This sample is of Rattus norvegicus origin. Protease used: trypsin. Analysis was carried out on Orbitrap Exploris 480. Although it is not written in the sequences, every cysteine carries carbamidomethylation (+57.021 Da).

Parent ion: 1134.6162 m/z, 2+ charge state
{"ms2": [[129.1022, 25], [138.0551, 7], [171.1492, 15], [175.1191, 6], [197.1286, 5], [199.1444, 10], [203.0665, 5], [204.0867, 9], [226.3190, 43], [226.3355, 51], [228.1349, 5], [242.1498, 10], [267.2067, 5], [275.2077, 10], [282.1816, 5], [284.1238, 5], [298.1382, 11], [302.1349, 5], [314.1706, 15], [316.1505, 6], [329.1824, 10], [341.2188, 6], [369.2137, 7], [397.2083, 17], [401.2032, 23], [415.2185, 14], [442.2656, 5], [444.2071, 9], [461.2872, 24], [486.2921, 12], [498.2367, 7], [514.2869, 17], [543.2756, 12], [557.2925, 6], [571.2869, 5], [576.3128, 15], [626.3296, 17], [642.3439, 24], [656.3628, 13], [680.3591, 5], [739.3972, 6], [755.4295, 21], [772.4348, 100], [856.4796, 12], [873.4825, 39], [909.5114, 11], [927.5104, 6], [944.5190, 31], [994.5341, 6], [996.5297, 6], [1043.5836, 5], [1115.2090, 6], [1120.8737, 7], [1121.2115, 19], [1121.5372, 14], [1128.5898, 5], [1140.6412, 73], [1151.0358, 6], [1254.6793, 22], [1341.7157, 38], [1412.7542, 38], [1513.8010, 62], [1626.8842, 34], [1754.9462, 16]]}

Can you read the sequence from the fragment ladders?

The precursor m/z of 1134.6162 at charge 2+ translates to a neutral mass of 2267.218 Da.

y series, read from the C-terminus, starting from water plus a proton (19.018):
y2 275.2077: +256.1899 = tentatively K + K
y3 461.2872: +186.0795 = W
y4 576.3128: +115.0256 = D
y6 772.4348: +196.1220 = a mass that would fit P + V
y7 873.4825: +101.0477 = T
y8 944.5190: +71.0365 = A
y9 1043.5836: +99.0646 = V
y10 1140.6412: +97.0576 = P
y11 1254.6793: +114.0381 = N
y12 1341.7157: +87.0364 = S
y13 1412.7542: +71.0385 = A
y14 1513.8010: +101.0468 = T
y15 1626.8842: +113.0832 = L/I
y16 1754.9462: +128.0620 = Q
From the final y ion to the whole peptide (MH+): 513.28 = a stretch of undetermined residues

With a proton (1.007) as the starting point, the b ladder from the N-terminus reads:
b2 199.1444: +198.1371 = tentatively V + V
b3 314.1706: +115.0262 = D
b4 401.2032: +87.0326 = S
b5 514.2869: +113.0837 = L/I
b6 642.3439: +128.0570 = Q
b7 755.4295: +113.0856 = L/I
b8 856.4796: +101.0501 = T
b9 927.5104: +71.0308 = A
b11 1128.5898: +201.0794 = a mass that would fit N + S

Result: [gap 198.1371]DSLQLTASNPVAT[gap 196.1220]DW[gap 256.1899], incomplete where a mass is shown. Read L as L or I.

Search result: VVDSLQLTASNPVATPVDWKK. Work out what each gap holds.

198.1371 Da is VV, whose residues add up to 198.137.
196.1220 Da is PV, whose residues add up to 196.121.
256.1899 Da is KK, whose residues add up to 256.190.
Peptide mass: 2267.216 Da (calculated).

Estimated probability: 0.99
Peak annotations: 275.2077 (y2), 461.2872 (y3), 576.3128 (y4), 772.4348 (y6), 873.4825 (y7), 944.5190 (y8), 1043.5836 (y9), 1140.6412 (y10), 1254.6793 (y11), 1341.7157 (y12), 1412.7542 (y13), 1513.8010 (y14), 1626.8842 (y15), 1754.9462 (y16), 199.1444 (b2), 314.1706 (b3), 401.2032 (b4), 514.2869 (b5), 642.3439 (b6), 755.4295 (b7), 856.4796 (b8), 927.5104 (b9), 1128.5898 (b11), 129.1022 (y1-H2O), 909.5114 (b9-H2O), 996.5297 (b10-H2O), 171.1492 (a2), 486.2921 (a5), 197.1286 (internal-PV), 203.0665 (internal-DS), 242.1498 (internal-LQ), 284.1238 (internal-VDS-H2O), 298.1382 (internal-DSL-H2O), 302.1349 (internal-VDS), 316.1505 (internal-DSL), 329.1824 (internal-SLQ), 369.2137 (internal-PVAT), 415.2185 (internal-VDSL), 442.2656 (internal-SLQL), 444.2071 (internal-DSLQ), 498.2367 (internal-PVDW), 626.3296 (internal-PVDWK)